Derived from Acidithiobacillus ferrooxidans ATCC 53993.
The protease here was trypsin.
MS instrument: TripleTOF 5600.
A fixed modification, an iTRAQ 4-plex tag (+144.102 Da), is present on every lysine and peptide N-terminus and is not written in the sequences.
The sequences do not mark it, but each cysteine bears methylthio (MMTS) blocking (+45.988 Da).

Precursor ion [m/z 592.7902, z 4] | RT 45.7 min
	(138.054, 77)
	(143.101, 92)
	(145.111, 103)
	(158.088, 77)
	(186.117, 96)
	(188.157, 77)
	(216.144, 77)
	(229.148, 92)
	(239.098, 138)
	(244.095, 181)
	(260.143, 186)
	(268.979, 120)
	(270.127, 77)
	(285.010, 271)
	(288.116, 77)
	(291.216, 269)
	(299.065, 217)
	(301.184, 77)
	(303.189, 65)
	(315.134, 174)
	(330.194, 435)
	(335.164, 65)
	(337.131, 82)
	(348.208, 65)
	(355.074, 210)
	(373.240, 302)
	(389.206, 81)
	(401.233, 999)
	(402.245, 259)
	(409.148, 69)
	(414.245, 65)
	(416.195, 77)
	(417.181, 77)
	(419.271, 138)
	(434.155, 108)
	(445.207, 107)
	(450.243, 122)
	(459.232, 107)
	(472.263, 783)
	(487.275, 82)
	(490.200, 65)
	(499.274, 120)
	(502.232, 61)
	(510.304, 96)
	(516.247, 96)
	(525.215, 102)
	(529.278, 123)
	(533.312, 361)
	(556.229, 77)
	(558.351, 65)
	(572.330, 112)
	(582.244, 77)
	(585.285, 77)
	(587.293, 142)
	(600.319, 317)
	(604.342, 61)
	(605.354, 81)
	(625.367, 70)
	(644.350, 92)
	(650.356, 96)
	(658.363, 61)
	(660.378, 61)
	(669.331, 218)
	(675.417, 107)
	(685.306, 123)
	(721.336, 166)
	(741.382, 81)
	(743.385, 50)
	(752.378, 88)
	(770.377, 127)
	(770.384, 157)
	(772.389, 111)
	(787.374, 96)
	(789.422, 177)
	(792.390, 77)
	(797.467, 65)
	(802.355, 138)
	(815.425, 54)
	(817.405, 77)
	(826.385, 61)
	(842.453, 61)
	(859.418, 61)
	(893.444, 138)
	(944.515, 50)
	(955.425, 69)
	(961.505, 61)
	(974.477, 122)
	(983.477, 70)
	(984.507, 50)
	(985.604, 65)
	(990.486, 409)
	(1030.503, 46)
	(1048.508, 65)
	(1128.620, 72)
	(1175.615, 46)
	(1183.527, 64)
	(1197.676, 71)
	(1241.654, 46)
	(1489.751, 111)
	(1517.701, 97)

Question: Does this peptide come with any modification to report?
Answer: Yes, report oxidation on M12.

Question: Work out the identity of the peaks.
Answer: y1 +K = 291.216; y2 +Q = 419.271; y3 +N = 533.312; y4 +A = 604.342; y6 +NA = 789.422; y8 +TA = 961.505; b1 +A = 216.144; b2 +N = 330.194; b3 +A = 401.233; b4 +A = 472.263; b5 +Q = 600.319; b8 +STA = 859.418; b9 +D = 974.477; y2-NH3 = 402.245; y5-NH3 = 658.363; y6-NH3 = 772.389; b6-H2O = 669.331; b7-H2O = 770.384; int(TAD) = 288.116

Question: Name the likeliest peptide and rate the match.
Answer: ANAAQSTADQAM[+15.9949]STANAANQK (firm)

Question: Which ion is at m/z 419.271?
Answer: m/z 419.271 is labelled y2, which refers to the last 2 residues (QK), charge 1+.